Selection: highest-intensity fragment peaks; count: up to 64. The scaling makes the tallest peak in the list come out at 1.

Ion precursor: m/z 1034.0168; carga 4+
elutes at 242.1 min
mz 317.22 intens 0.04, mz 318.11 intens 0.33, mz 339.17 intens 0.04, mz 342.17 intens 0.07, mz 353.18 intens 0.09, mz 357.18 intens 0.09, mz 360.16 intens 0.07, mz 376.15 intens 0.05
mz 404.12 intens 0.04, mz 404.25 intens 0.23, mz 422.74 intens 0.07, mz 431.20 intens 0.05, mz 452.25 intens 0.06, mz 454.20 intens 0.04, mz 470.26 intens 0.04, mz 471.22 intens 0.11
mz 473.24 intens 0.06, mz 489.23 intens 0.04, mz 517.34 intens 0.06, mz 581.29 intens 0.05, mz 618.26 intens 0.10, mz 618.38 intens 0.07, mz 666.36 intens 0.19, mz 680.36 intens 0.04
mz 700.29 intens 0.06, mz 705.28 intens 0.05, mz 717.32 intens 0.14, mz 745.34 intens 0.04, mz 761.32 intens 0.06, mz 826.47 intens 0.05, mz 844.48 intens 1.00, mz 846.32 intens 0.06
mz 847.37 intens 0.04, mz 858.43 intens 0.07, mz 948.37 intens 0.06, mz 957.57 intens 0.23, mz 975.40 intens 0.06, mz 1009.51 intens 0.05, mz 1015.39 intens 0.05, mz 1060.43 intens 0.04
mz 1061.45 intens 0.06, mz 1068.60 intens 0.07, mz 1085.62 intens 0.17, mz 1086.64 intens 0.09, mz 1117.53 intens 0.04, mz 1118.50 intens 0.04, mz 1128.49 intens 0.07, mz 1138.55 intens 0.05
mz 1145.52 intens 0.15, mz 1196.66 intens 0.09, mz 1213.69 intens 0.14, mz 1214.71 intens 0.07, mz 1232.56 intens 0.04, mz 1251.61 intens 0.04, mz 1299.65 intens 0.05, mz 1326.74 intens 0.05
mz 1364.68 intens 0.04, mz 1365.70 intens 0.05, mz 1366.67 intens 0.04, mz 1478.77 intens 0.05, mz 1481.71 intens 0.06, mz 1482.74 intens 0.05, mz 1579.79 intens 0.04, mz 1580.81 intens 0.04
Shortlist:
- NNIEM[+15.9949]VEEGISTC[+57.0215]ENLQDLLLSSNSLQQLPETIGSLK (fairly high)
Mods: oxidation on M5 and carbamidomethylation on C13 | Molecular formula: C173H290N46O66S2 | Monoisotopic mass: 4132.0192 Da | Error: +4.6 ppm | Intensity explained: 59% | Cleavages seen: 14 of 36 | From protein: Erbin (ERBIN, Q96RT1) | Residues: 240-276 | Protein's organism: Homo sapiens
Annotated peaks: 339.17 = internal NIE-18, 357.18 = internal NIE, 376.15 = internal SSNS, 404.12 = internal C[+57.0215]EN, 404.25 = y4, 422.74 = y8^2, 454.20 = b4-17, 471.22 = b4, 517.34 = y5, 618.26 = b5, 618.38 = y6, 700.29 = b6-17, 717.32 = b6, 826.47 = y8-18, 844.48 = y8, 957.57 = y9, 975.40 = b8, 1015.39 = b9-17, 1068.60 = y10-17, 1085.62 = y10, 1117.53 = a10, 1128.49 = b10-17, 1145.52 = b10, 1196.66 = y11-17, 1213.69 = y11, 1232.56 = b11, 1326.74 = y12, 1579.79 = y29^2

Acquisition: The sample comes from Homo sapiens. Digested with trypsin. MS/MS fragmentation: HCD.